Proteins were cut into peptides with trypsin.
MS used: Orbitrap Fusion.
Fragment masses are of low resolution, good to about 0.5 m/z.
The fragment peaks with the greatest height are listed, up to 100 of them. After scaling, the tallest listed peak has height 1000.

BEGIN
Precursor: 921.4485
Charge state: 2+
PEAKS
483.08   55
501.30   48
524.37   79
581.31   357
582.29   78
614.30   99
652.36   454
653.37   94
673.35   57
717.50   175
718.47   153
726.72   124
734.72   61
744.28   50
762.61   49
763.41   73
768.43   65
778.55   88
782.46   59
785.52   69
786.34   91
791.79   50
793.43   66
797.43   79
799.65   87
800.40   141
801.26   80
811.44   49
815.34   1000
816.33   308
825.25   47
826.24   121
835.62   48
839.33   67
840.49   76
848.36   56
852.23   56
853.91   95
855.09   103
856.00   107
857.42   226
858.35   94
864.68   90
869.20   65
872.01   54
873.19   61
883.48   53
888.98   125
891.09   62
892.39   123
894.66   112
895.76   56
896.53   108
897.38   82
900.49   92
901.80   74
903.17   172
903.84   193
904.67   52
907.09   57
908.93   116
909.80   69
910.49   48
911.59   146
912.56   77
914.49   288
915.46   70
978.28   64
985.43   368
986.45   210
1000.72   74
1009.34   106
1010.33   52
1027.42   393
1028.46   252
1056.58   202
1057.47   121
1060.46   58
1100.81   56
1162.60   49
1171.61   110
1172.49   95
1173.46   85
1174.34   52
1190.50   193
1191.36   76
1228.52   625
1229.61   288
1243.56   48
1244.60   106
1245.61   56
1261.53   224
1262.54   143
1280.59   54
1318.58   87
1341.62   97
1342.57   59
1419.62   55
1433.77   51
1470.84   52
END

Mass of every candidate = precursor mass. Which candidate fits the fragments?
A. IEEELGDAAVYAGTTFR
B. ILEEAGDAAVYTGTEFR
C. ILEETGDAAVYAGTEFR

A = IEEELGDAAVYAGTTFR. Matching the b and y ions to the spectrum gives 22 for A, 5 for B and 4 for C.

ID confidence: secure
Ions assigned:
524.37 y4
581.31 y5
652.36 y6
815.34 y7
914.49 y8
985.43 y9
1056.58 y10
1171.61 y11
1228.52 y12
1341.62 y13
800.40 y15^2
501.30 b4
614.30 b5
786.34 b7
857.42 b8
1027.42 b10
1190.50 b11
1261.53 b12
1318.58 b13
1419.62 b14
797.43 y7-H2O
483.08 b4-H2O
768.43 b7-H2O
839.33 b8-H2O
1009.34 b10-H2O
1243.56 b12-H2O
582.29 y5 isotope
653.37 y6 isotope
816.33 y7 isotope
858.35 b8 isotope
915.46 y8 isotope
986.45 y9 isotope
1010.33 b10-H2O isotope
1028.46 b10 isotope
1057.47 y10 isotope
1191.36 b11 isotope
1229.61 y12 isotope
1262.54 b12 isotope
1342.57 y13 isotope